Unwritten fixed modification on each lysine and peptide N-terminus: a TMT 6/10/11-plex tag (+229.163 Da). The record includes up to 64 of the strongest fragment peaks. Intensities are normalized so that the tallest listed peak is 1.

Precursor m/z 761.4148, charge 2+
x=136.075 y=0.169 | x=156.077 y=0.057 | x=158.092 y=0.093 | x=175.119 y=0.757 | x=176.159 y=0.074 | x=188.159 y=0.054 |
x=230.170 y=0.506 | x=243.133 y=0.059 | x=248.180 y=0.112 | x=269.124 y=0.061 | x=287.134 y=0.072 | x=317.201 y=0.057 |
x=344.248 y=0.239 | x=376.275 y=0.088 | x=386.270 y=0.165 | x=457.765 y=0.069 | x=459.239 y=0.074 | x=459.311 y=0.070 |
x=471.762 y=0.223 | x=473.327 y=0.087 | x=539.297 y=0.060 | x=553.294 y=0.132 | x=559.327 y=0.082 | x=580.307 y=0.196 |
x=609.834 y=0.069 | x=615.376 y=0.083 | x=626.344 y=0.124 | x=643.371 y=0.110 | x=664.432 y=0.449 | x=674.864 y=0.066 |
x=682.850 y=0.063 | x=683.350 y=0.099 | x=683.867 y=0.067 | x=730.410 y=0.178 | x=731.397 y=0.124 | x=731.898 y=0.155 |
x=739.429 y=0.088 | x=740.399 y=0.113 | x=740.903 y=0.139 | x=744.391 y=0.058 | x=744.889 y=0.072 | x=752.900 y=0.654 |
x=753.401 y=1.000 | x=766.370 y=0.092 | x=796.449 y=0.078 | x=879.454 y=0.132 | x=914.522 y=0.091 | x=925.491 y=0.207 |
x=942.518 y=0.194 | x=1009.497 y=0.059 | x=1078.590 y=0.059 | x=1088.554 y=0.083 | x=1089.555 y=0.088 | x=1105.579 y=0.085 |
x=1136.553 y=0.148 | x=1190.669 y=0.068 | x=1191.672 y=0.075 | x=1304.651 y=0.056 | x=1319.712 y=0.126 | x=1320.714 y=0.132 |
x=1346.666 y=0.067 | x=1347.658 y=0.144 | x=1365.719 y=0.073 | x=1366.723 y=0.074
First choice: RQEIGEYLER - 0.99
Calculated monoisotopic mass: 1520.8150 Da
Backbone bonds with an ion: 7 of 9
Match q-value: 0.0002
Precursor neutral mass: 1520.815 Da
Ion assignments: 136.075 [Imm-Y], 158.092 [y1-NH3], 175.119 [y1], 230.170 [intact tag], 243.133 [internal EI], 287.134 [y2-NH3], 386.270 [b1], 471.762 [b6++], 553.294 [b7++], 580.307 [y4], 609.834 [b8++], 615.376 [a3], 626.344 [b3-NH3], 643.371 [b3], 739.429 [b4-NH3], 752.900 [parent-NH3++], 753.401 [parent-NH3++ isotope], 766.370 [y6], 796.449 [b5-NH3], 879.454 [y7], 914.522 [a6], 925.491 [b6-NH3], 942.518 [b6], 1088.554 [b7-NH3], 1089.555 [b7-NH3 isotope], 1105.579 [b7], 1136.553 [y9]

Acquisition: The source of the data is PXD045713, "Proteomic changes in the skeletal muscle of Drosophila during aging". Organism(s): Drosophila melanogaster. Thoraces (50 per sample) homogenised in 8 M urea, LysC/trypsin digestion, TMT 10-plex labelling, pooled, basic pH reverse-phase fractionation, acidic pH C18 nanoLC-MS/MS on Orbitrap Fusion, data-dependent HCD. Sample details: run type: fraction series; strain: w1118; material: thorax (skeletal muscle), male; mixed conditions: age 1 week and 8 weeks; fraction: 5. The proteins had been digested by trypsin. Acquired on Orbitrap Fusion with HCD.